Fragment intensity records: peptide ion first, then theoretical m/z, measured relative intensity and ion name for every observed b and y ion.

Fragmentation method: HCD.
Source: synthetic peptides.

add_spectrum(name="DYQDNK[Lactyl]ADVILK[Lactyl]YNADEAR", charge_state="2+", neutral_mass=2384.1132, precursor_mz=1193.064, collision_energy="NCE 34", msms=[(175.12, 312, "y1"), (246.16, 247, "y2"), (279.10, 73, "b2"), (375.20, 462, "y3"), (407.16, 113, "b3"), (490.23, 110, "y4"), (522.18, 50, "b4"), (561.26, 173, "y5"), (636.23, 112, "b5"), (675.31, 373, "y6"), (836.34, 246, "b6"), (838.37, 894, "y7"), (907.38, 47, "b7"), (1022.41, 40, "b8"), (1038.49, 721, "y8"), (1121.47, 72, "b9"), (1135.55, 100, "y18^2+"), (1151.57, 999, "y9"), (1234.56, 50, "b10"), (1264.65, 821, "y10"), (1363.72, 348, "y11"), (1478.75, 556, "y12"), (1549.79, 602, "y13"), (1749.90, 88, "y14"), (1863.94, 50, "y15"), (1978.97, 52, "y16")])

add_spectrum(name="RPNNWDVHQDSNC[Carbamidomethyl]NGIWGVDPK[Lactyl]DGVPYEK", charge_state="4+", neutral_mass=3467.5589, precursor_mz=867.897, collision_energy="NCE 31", msms=[(147.11, 999, "y1"), (254.16, 63, "b2"), (276.16, 84, "y2"), (334.67, 15, "b5^2+"), (440.22, 74, "y11^3+"), (482.25, 92, "b4"), (504.26, 110, "y8^2+"), (510.24, 119, "b8^2+"), (536.27, 990, "y4"), (552.78, 330, "y9^2+"), (610.30, 120, "y10^2+"), (668.33, 22, "b5"), (692.36, 157, "y6"), (707.33, 72, "y18^3+"), (717.65, 71, "b18^3+"), (732.32, 310, "b12^2+"), (736.34, 112, "y19^3+"), (783.35, 455, "b6"), (807.39, 147, "y7"), (817.37, 46, "y21^3+"), (882.42, 124, "b7"), (888.07, 553, "b22^3+"), (897.87, 170, "b15^2+"), (1019.48, 49, "b8"), (1034.46, 82, "y26^3+"), (1072.48, 110, "y27^3+"), (1104.56, 471, "y9"), (1161.52, 8, "y20^2+"), (1183.01, 83, "b20^2+"), (1219.58, 17, "y10"), (1225.55, 119, "y21^2+"), (1262.57, 84, "b10")])

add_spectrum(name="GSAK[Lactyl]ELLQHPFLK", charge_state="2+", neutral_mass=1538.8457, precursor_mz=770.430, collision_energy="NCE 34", msms=[(145.06, 31, "b2"), (147.11, 277, "y1"), (216.10, 999, "b3"), (260.20, 114, "y2"), (407.27, 55, "y3"), (416.21, 72, "b4"), (504.32, 440, "y4"), (545.26, 40, "b5"), (641.38, 118, "y5"), (658.34, 44, "b6"), (769.44, 86, "y6"), (771.42, 26, "b7"), (882.52, 196, "y7"), (899.48, 23, "b8"), (995.60, 241, "y8"), (1036.54, 37, "b9"), (1124.65, 304, "y9"), (1324.76, 50, "y10")])

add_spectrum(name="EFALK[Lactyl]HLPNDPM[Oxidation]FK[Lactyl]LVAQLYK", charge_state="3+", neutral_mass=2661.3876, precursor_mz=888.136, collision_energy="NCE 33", msms=[(147.11, 418, "y1"), (277.12, 221, "b2"), (310.18, 534, "y2"), (348.16, 241, "b3"), (423.26, 347, "y3"), (461.24, 60, "b4"), (517.82, 33, "y8^2+"), (551.32, 240, "y4"), (591.35, 49, "y9^2+"), (622.36, 673, "y5"), (661.36, 122, "b5"), (664.87, 35, "y10^2+"), (667.84, 52, "b11^2+"), (713.39, 558, "y11^2+"), (721.42, 715, "y6"), (741.36, 95, "b12^2+"), (798.41, 541, "b6"), (834.51, 999, "y7"), (876.46, 73, "y14^2+"), (911.50, 985, "b7"), (914.95, 58, "b14^2+"), (971.49, 44, "b15^2+"), (1034.62, 600, "y8"), (1122.59, 121, "b9"), (1181.69, 710, "y9"), (1237.62, 679, "b10"), (1328.73, 92, "y10"), (1425.78, 198, "y11"), (1481.71, 64, "b12"), (1628.78, 132, "b13"), (1751.90, 86, "y14")])

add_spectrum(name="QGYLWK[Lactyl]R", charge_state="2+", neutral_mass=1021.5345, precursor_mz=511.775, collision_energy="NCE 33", msms=[(175.12, 723, "y1"), (186.09, 105, "b2"), (337.70, 44, "y4^2+"), (349.15, 95, "b3"), (375.24, 432, "y2"), (561.31, 999, "y3"), (674.40, 473, "y4"), (837.46, 153, "y5"), (848.43, 30, "b6"), (894.48, 202, "y6")])

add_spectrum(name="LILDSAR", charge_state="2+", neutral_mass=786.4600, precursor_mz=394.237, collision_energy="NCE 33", msms=[(175.12, 947, "y1"), (227.18, 156, "b2"), (246.16, 23, "y2"), (333.19, 681, "y3"), (448.22, 265, "y4"), (561.30, 999, "y5"), (674.38, 121, "y6")])

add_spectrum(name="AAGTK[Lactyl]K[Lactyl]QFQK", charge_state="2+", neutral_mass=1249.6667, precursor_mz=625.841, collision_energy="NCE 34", msms=[(143.08, 378, "b2"), (147.11, 411, "y1"), (200.10, 133, "b3"), (275.17, 188, "y2"), (301.15, 59, "b4"), (422.24, 441, "y3"), (475.77, 200, "y6^2+"), (501.27, 38, "b5"), (526.29, 92, "y7^2+"), (550.30, 396, "y4"), (554.80, 34, "y8^2+"), (590.32, 30, "y9^2+"), (701.38, 36, "b6"), (750.41, 999, "y5"), (829.44, 36, "b7"), (950.53, 602, "y6"), (976.51, 23, "b8"), (1051.58, 178, "y7"), (1104.57, 21, "b9"), (1108.60, 584, "y8"), (1179.64, 40, "y9")])

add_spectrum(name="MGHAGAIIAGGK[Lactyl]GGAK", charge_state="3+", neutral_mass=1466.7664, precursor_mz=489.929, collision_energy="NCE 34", msms=[(147.11, 65, "y1"), (218.15, 35, "y2"), (266.66, 18, "y5^2+"), (275.17, 86, "y3"), (295.17, 40, "y6^2+"), (319.66, 12, "b7^2+"), (323.68, 57, "y7^2+"), (326.13, 78, "b3"), (332.19, 334, "y4"), (359.20, 50, "y8^2+"), (376.20, 7, "b8^2+"), (397.17, 81, "b4"), (415.74, 5, "y9^2+"), (454.19, 67, "b5"), (472.28, 9, "y10^2+"), (525.22, 628, "b6"), (532.31, 104, "y5"), (589.33, 236, "y6"), (638.31, 943, "b7"), (646.35, 999, "y7"), (717.39, 900, "y8"), (751.39, 272, "b8"), (822.43, 22, "b9"), (830.47, 93, "y9"), (879.45, 12, "b10")])

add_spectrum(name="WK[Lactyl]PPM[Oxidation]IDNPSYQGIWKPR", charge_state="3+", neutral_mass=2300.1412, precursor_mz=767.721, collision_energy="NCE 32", msms=[(175.12, 285, "y1"), (272.17, 371, "y2"), (350.22, 44, "y5^2+"), (364.68, 38, "b5^2+"), (387.20, 668, "b2"), (442.76, 29, "y7^2+"), (478.73, 9, "b7^2+"), (484.26, 17, "b3"), (524.29, 139, "y8^2+"), (581.31, 137, "b4"), (586.35, 133, "y4"), (616.33, 14, "y10^2+"), (627.79, 18, "b10^2+"), (699.43, 89, "y5"), (756.45, 228, "y6"), (841.43, 18, "b6"), (858.41, 6, "b14^2+"), (884.51, 270, "y7"), (951.45, 34, "b15^2+"), (956.45, 24, "b7"), (957.98, 999, "y16^2+"), (1015.50, 8, "b16^2+"), (1058.04, 72, "y17^2+"), (1134.61, 11, "y9"), (1231.66, 123, "y10"), (1345.70, 56, "y11"), (1417.65, 53, "b11")])

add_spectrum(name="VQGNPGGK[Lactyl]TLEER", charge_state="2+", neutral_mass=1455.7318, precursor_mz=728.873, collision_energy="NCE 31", msms=[(175.12, 279, "y1"), (228.13, 568, "b2"), (285.16, 166, "b3"), (304.16, 199, "y2"), (399.20, 163, "b4"), (433.20, 64, "y3"), (456.23, 9, "b9^2+"), (496.25, 17, "b5"), (529.78, 528, "y9^2+"), (546.29, 85, "y4"), (577.30, 1, "b11^2+"), (586.80, 21, "y10^2+"), (647.34, 153, "y5"), (810.41, 7, "b8"), (847.45, 50, "y6"), (904.47, 94, "y7"), (911.46, 1, "b9"), (961.49, 106, "y8"), (1058.55, 999, "y9"), (1172.59, 89, "y10"), (1229.61, 445, "y11"), (1282.63, 5, "b12"), (1357.67, 14, "y12")])

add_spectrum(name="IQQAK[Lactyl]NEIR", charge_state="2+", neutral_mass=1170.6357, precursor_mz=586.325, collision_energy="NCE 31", msms=[(175.12, 223, "y1"), (242.15, 436, "b2"), (266.15, 2, "y4^2+"), (288.20, 205, "y2"), (366.21, 39, "y5^2+"), (370.21, 98, "b3"), (401.72, 26, "y6^2+"), (417.25, 51, "y3"), (441.25, 12, "b4"), (465.75, 125, "y7^2+"), (529.78, 20, "y8^2+"), (531.29, 276, "y4"), (641.36, 4, "b5"), (731.40, 152, "y5"), (802.44, 364, "y6"), (884.45, 27, "b7"), (930.50, 999, "y7"), (1058.56, 56, "y8")])

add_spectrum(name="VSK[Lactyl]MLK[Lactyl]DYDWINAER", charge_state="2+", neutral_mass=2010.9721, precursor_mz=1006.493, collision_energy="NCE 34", msms=[(175.12, 938, "y1"), (304.16, 60, "y2"), (375.20, 225, "y3"), (387.22, 494, "b3"), (489.24, 508, "y4"), (518.26, 140, "b4"), (602.33, 228, "y5"), (788.40, 824, "y6"), (903.43, 340, "y7"), (1066.50, 648, "y8"), (1181.52, 999, "y9"), (1381.64, 859, "y10"), (1494.72, 618, "y11"), (1625.76, 260, "y12")])

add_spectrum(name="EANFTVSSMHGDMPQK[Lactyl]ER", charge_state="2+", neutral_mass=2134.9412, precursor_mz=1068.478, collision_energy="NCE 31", msms=[(175.12, 662, "y1"), (315.13, 399, "b3"), (462.20, 280, "b4"), (504.28, 27, "y3"), (563.25, 41, "b5"), (585.27, 43, "y9^2+"), (632.34, 95, "y4"), (662.31, 218, "b6"), (729.39, 422, "y5"), (737.82, 141, "y12^2+"), (749.35, 51, "b7"), (787.36, 72, "y13^2+"), (836.38, 107, "b8"), (860.43, 426, "y6"), (968.44, 260, "y16^2+"), (975.46, 58, "y7"), (1032.48, 999, "y8"), (1169.54, 358, "y9"), (1276.53, 18, "b12"), (1300.58, 169, "y10"), (1387.61, 182, "y11"), (1474.64, 464, "y12"), (1674.76, 183, "y14")])